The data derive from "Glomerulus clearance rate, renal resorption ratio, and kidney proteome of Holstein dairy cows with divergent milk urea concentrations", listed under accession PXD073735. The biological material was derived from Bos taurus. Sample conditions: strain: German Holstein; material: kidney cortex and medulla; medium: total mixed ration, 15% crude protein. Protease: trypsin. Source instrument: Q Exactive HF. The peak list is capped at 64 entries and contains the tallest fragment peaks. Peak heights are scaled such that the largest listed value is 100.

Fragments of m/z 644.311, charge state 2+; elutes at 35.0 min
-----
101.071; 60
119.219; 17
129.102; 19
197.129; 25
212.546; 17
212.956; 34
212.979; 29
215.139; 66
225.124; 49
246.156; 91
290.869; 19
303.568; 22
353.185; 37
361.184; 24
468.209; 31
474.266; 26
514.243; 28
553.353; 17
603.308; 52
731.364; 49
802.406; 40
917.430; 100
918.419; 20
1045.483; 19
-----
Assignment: ELQDAQELDAR (confident, 99%)
Mods: none
Molecular formula: C52H86N16O22
Calculated monoisotopic mass: 1286.6103 Da
Matched intensity: 75%
Bond coverage: 8 of 10
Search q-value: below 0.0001
Neutral mass: 1286.607 Da
Order taken from the database: E1-L2, A10-R11
Interpreted peaks:
246.156 → y2
361.184 → y3
474.266 → y4
603.308 → y5
731.364 → y6
802.406 → y7
917.430 → y8
1045.483 → y9
514.243 → y9-H2O++
225.124 → b2-H2O
353.185 → b3-H2O
468.209 → b4-H2O
215.139 → a2
101.071 → imm. Q